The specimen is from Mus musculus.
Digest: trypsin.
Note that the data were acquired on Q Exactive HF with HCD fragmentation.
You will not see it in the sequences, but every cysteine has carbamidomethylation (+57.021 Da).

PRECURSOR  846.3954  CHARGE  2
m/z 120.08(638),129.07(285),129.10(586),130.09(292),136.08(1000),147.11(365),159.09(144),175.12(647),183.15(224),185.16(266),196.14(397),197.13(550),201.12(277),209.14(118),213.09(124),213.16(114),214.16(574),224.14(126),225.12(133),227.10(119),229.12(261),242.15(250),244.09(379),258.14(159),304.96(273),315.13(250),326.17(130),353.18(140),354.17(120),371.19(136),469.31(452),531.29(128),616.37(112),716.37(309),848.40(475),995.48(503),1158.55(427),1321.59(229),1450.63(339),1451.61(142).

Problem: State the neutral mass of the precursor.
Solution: The neutral mass is 1690.776 Da, from (m/z − 1.00728) × 2.

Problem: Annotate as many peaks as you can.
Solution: 120.08 (F immonium) | 136.08 (Y immonium) | 175.12 (y1+) | 214.16 (a2+) | 224.14 (b2-H2O+) | 225.12 (b2-NH3+) | 242.15 (b2+) | 244.09 (internal-EN) | 353.18 (b3-H2O+) | 354.17 (b3-NH3+) | 371.19 (b3+) | 531.29 (y4+) | 848.40 (y7+) | 995.48 (y8+) | 1158.55 (y9+) | 1321.59 (y10+) | 1450.63 (y11+)

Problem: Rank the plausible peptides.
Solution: QIEYYFSTENLER
Posterior probability: 99%

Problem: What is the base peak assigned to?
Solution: m/z 136.08 corresponds to Y immonium, i.e. the immonium ion of tyrosine.

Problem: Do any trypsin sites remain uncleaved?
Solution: There are none.

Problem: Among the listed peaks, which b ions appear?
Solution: b2 and b3.

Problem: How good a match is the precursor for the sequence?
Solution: Calculated m/z: 846.3992; error: -4.5 ppm.